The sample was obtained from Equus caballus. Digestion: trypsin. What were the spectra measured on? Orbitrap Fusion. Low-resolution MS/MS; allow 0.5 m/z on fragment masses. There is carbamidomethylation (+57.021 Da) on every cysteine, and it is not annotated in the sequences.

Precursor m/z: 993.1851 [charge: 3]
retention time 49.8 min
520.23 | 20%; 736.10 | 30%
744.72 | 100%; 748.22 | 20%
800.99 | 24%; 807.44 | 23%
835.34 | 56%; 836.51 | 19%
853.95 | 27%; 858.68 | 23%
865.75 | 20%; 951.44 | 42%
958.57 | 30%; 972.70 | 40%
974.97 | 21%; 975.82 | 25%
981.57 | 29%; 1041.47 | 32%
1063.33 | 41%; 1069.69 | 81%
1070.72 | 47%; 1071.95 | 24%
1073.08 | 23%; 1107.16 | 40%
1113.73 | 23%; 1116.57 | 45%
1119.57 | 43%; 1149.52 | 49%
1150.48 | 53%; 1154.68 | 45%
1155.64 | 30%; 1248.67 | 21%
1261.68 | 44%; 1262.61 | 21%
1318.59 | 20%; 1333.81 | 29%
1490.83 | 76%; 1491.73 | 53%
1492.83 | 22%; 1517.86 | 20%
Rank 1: unassigned
Measured neutral mass: 2976.533 Da